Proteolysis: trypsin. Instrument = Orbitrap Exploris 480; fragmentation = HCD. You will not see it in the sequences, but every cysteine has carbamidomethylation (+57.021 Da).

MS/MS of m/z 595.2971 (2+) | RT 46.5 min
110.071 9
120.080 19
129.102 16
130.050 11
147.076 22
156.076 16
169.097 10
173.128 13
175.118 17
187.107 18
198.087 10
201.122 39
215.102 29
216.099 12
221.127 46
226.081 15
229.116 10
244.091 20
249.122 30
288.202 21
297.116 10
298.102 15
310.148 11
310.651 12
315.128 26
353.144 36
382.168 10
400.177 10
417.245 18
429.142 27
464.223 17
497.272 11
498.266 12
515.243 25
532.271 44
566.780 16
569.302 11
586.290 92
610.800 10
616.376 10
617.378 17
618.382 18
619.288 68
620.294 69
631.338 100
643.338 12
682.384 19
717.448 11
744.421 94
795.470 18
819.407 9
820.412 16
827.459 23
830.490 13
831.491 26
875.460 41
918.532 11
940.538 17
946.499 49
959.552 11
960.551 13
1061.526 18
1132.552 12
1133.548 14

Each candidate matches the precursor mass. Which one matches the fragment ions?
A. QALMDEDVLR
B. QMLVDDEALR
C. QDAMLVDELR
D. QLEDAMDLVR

Choice C (QDAMLVDELR).

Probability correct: 0.99
Labelled peaks: 175.118 (y1), 187.107 (int VD-28), 215.102 (int VD), 216.099 (a2), 226.081 (b2-18), 244.091 (b2), 288.202 (y2), 297.116 (b3-18), 298.102 (b3-17), 315.128 (b3), 417.245 (y3), 429.142 (b4-17), 515.243 (y4-17), 532.271 (y4), 586.290 (precursor-18^2), 631.338 (y5), 744.421 (y6), 875.460 (y7), 946.499 (y8), 1061.526 (y9)